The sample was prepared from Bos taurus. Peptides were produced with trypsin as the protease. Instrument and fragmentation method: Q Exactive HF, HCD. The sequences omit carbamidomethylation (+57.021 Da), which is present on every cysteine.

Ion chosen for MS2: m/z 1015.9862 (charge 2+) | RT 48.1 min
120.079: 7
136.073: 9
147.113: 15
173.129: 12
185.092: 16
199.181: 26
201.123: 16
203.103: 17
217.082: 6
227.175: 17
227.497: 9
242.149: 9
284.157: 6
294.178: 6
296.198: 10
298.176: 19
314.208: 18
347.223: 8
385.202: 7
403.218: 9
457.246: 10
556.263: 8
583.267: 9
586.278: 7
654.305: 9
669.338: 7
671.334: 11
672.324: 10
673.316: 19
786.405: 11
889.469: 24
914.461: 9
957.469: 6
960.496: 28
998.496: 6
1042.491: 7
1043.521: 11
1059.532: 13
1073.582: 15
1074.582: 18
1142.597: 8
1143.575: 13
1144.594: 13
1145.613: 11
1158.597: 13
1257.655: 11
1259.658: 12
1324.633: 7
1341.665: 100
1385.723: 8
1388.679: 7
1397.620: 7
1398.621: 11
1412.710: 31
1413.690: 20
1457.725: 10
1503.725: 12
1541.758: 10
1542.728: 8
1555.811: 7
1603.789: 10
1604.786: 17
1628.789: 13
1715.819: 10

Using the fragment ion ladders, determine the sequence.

With m/z 1015.9862 and charge 2+, the precursor has a neutral mass of 2029.958 Da.

y ions: C-terminus first, starting mass water plus a proton (19.018):
y1 147.113: +128.095 = K
y2 294.178: +147.065 = F
y3 457.246: +163.068 = Y
y4 586.278: +129.032 = E
y5 673.316: +87.038 = S
y6 786.405: +113.089 = L/I
y7 914.461: +128.056 = Q
y9 1143.575: +229.114 = a gap, perhaps Q + T
y11 1341.665: +198.090 = a gap, perhaps P + T
y12 1412.710: +71.045 = A
y13 1541.758: +129.048 = E
y14 1628.789: +87.031 = S
y15 1715.819: +87.030 = S
Delta mass, final y ion to intact peptide (MH+): 315.15 = an open gap

b ladder, read from the N-terminal end, beginning with a proton (1.007):
b2 203.103: +202.096 = a gap, perhaps A + M, or T + T
b4 403.218: +200.115 = a gap, perhaps L/I + S, or T + V

Joining the ladders at b 203.103 and y 1715.819: 113.05 = L/I

The steps fix (202.096 Da)LSSEA(198.090 Da)(229.114 Da)QLSEYFK, where a mass stands for residues that they leave open. Each L may be isoleucine.

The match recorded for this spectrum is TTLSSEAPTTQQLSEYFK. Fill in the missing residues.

Gap 202.096 -> TT (202.095)
Gap 198.090 -> PT (198.100)
Gap 229.114 -> TQ (229.106)
Its calculated mass is 2029.984 Da, and the precursor gives 2029.958.

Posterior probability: 90%
Peak identities: Imm-F = 120.079, Imm-Y = 136.073, y1+ = 147.113, internal LS-CO = 173.129, b2-H2O+ = 185.092, internal LS = 201.123, b2+ = 203.103, internal SE = 217.082, internal QL = 242.149, y2+ = 294.178, b3-H2O+ = 298.176, b4-H2O+ = 385.202, b4+ = 403.218, y3+ = 457.246, y4+ = 586.278, y11++ = 671.334, b7-H2O+ = 672.324, y5+ = 673.316, y6+ = 786.405, y7+ = 914.461, y9+ = 1143.575, y11-NH3+ = 1324.633, y11+ = 1341.665, y12+ = 1412.710, y13+ = 1541.758, y14+ = 1628.789, y15+ = 1715.819
Looks chimeric with: LISLTDENALAGNEELTVK, 2+, precursor 1015.54. Ions: b2+ = 227.175, b3+ = 314.208, y8+ = 889.469, y9+ = 960.496, y10+ = 1073.582, y15+ = 1603.789